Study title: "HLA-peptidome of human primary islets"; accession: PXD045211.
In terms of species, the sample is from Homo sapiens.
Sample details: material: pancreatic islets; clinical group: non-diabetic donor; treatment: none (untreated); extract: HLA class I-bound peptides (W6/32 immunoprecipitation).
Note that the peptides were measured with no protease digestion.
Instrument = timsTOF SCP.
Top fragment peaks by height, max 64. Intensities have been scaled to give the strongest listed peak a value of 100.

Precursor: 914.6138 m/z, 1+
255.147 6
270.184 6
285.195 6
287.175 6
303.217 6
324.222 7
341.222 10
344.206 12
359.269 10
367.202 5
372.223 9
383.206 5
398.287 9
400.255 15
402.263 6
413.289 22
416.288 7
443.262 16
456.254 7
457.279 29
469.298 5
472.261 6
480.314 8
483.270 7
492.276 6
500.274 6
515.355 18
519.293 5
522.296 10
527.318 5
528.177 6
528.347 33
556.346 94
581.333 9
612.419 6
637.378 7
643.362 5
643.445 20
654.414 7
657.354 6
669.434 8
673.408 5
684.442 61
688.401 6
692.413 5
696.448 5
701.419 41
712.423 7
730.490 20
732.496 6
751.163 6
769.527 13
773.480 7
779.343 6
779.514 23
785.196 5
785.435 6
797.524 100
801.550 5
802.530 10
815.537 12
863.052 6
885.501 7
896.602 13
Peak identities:
mz,ion
285.195,KGV internal
287.175,ASK internal
359.269,y(3)
372.223,SKGV internal
400.255,b(4)
413.289,KGVK internal
457.279,b(5)
515.355,y(5)
528.347,a(6)
556.346,b(6)
643.445,y(6)
684.442,b(7)
730.490,y(7)
769.527,a(8)
779.514,b(8)-H2O
797.524,b(8)
896.602,p-H2O
Candidate: IASKGVKLV
P(correct): 0.99
Modifications: none; Calculated mass: 913.5961 Da; Error: +11.4 ppm; Share of listed intensity explained: 58%; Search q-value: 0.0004; Neutral mass: 913.607 Da; Residues the ladder does not order: I1-A2